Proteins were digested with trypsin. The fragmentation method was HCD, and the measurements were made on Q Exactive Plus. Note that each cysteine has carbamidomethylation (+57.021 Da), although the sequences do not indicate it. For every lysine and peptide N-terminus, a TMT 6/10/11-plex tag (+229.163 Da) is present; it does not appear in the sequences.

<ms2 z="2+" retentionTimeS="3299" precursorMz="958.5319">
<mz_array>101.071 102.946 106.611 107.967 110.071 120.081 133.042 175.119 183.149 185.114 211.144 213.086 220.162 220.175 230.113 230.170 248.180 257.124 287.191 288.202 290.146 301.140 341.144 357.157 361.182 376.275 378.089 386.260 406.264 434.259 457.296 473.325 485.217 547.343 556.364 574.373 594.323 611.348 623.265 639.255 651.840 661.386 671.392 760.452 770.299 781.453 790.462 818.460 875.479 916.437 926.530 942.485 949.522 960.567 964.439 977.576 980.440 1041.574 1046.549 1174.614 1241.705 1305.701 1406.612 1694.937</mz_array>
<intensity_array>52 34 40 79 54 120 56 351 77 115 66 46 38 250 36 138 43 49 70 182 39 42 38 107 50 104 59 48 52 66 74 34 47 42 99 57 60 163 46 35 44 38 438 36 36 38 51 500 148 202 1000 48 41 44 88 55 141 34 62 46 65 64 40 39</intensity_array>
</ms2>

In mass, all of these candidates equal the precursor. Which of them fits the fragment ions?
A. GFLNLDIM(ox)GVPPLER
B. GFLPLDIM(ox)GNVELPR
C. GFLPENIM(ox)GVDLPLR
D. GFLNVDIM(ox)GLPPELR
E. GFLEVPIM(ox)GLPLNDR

D
Matched ions (b and y): 7 for A, 4 for B, 5 for C, 12 for D and 5 for E.

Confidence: 99%
Peak assignments:
120.081: F immonium
175.119: y1
230.170: tag ion
287.191: b1
288.202: y2
406.264: a2
434.259: b2
547.343: b3
594.323: y5-NH3
611.348: y5
661.386: b4
760.452: b5
781.453: y7
875.479: b6
926.530: prec-CH4SO^2
949.522: prec-H2O^2
977.576: y9-CH4SO
1041.574: y9
1174.614: b9-H2O
1241.705: b10-CH4SO
1305.701: b10